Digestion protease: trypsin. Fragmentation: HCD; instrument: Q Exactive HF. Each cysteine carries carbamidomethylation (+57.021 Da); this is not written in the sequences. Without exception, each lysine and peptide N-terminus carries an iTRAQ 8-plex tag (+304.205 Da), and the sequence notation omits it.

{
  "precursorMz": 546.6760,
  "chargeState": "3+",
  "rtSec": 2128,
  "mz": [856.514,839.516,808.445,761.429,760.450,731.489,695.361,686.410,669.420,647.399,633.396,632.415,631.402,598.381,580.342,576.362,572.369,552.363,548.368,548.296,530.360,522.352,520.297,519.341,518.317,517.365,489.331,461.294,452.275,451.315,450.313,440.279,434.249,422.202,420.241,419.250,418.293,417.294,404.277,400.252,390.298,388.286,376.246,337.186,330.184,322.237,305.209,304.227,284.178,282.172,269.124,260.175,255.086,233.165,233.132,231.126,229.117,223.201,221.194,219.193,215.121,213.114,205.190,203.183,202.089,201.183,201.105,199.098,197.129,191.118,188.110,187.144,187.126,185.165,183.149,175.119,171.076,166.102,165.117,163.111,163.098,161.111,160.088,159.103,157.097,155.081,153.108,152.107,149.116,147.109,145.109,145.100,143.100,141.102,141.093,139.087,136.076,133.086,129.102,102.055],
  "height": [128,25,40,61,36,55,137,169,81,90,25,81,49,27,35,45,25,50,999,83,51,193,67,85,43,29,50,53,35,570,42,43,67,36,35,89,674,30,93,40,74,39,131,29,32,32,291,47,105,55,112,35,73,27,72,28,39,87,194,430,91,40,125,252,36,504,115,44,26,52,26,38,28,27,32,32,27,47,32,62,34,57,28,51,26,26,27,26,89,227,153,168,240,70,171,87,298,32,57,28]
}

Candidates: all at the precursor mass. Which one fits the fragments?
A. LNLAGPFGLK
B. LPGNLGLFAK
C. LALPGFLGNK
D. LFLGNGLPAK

LPGNLGLFAK, choice B. Looking at matched b and y ions, we get 2 for A, 8 for B, 3 for C and 4 for D.

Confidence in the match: confident
Marked peaks:
m/z 451.315: y1 +K
m/z 522.352: y2 +A
m/z 669.420: y3 +F
m/z 839.516: y5 +GL
m/z 418.293: b1 +L
m/z 572.369: b3 +PG
m/z 686.410: b4 +N
m/z 856.514: b6 +LG
m/z 390.298: a1
m/z 305.209: whole tag